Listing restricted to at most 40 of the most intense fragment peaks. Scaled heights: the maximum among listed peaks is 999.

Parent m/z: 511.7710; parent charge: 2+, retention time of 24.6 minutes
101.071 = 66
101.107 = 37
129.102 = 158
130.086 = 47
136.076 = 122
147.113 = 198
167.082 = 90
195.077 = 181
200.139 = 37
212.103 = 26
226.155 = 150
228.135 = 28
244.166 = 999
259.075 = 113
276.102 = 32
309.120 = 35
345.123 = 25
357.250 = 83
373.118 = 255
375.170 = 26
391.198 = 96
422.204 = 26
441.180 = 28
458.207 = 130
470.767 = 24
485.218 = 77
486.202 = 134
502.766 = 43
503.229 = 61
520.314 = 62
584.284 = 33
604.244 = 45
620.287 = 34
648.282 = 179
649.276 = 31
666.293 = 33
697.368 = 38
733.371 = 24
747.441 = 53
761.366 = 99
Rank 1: QM(+15.99)NLYIPK
Confidence in the match: 0.99
Mass error: +0.8 ppm
Matched intensity: 81%
Bonds covered: 5 of 7
Source protein: Corticosteroid-binding globulin (Serpina6, Q06770)
Protein positions: 289-296
Stretches of unproven order: Q1-M2, N3-L4
Peaks accounted for: a1 101.071; immonium K 101.107; y1-H2O 129.102; y1-NH3 130.086; immonium Y 136.076; y1 147.113; int. NL-CO 200.139; b2-CH4SO 212.103; y2-H2O 226.155; int. NL 228.135; y2 244.166; b2-NH3 259.075; b2 276.102; y3 357.250; b3-NH3 373.118; int. M(+15.99)NL 375.170; int. NLY 391.198; b4-H2O 485.218; b4-NH3 486.202; precursor-H2O++ 502.766; b4 503.229; y4 520.314; b5-H2O 648.282; b5 666.293; y6 747.441; b6-H2O 761.366

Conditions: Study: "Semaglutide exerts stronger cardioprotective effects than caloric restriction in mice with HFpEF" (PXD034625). The sample analysed here came from Mus musculus. The sample: material: blood plasma. Digest: trypsin. Acquired with HCD fragmentation.